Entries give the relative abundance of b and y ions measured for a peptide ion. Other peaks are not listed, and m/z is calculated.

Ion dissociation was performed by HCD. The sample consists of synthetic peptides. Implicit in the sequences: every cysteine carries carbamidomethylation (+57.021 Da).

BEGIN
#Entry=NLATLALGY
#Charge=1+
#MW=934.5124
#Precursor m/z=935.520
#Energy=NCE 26
m/z (Th)	RelativeIntensity	Annotation
182.081	85	y1
228.134	1236	b2
239.103	181	y2
299.171	1583	b3
352.187	562	y3
400.219	2537	b4
423.224	435	y4
513.303	2189	b5
536.308	898	y5
584.340	10000	b6
637.356	846	y6
697.424	4026	b7
708.393	334	y7
754.446	1633	b8
END

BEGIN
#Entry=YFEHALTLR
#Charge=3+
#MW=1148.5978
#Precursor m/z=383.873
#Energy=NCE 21
m/z (Th)	RelativeIntensity	Annotation
144.605	6	y2 2+
175.119	257	y1
195.129	87	y3 2+
251.671	57	y4 2+
287.190	45	y5 2+
288.203	334	y2
289.124	403	b4 2+
311.139	336	b2
324.642	248	b5 2+
355.719	3442	y6 2+
381.184	61	b6 2+
389.251	1799	y3
420.240	3462	y7 2+
431.708	21	b7 2+
440.182	23	b3
493.775	10000	y8 2+
502.335	1060	y4
573.372	1246	y5
577.241	215	b4
648.278	149	b5
710.431	337	y6
761.362	23	b6
839.473	32	y7
END

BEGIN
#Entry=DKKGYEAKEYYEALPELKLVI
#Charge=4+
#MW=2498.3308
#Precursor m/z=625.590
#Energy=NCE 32
m/z (Th)	RelativeIntensity	Annotation
132.102	1617	y1
231.170	451	y2
244.129	672	b2
344.254	38	y3
361.179	40	b6 2+
372.224	396	b3
396.698	41	b7 2+
406.268	10000	y7 2+
429.246	142	b4
459.222	151	b11 3+
460.745	68	b8 2+
462.810	288	y8 2+
472.349	599	y4
502.237	661	b12 3+
525.267	209	b9 2+
525.916	873	b13 3+
563.610	31	b14 3+
585.433	806	y5
592.309	285	b5
606.798	550	b10 2+
688.330	873	b11 2+
714.476	385	y6
721.352	388	b6
752.851	1710	b12 2+
757.063	77	b19 3+
788.370	5117	b13 2+
792.389	379	b7
811.529	2925	y7
844.912	1136	b14 2+
920.484	176	b8
924.613	49	y8
957.960	182	b16 2+
1014.502	138	b17 2+
1049.526	168	b9
1212.589	80	b10
END

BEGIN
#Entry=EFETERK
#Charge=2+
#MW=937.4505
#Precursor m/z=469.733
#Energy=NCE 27
m/z (Th)	RelativeIntensity	Annotation
147.113	1506	y1
267.156	487	y4 2+
277.118	1703	b2
303.214	3440	y2
331.677	1300	y5 2+
405.211	4626	y6 2+
432.257	1573	y3
533.304	7378	y4
662.347	10000	y5
792.352	1250	b6
809.415	610	y6
END

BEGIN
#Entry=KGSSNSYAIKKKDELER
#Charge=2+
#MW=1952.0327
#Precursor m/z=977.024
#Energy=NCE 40
m/z (Th)	RelativeIntensity	Annotation
175.119	7983	y1
186.124	1039	b2
273.156	1110	b3
304.162	668	y2
360.188	873	b4
417.246	2759	y3
474.231	1091	b5
523.304	643	y8 2+
546.288	10000	y4
561.263	459	b6
615.364	467	y10 2+
661.315	3125	y5
724.326	1084	b7
789.410	4265	y6
795.363	1637	b8
797.433	389	y13 2+
884.465	466	y15 2+
908.447	834	b9
912.976	620	y16 2+
917.505	5962	y7
1036.542	660	b10
1045.600	7197	y8
1158.684	3425	y9
1229.721	4902	y10
1392.785	1904	y11
1479.817	1450	y12
END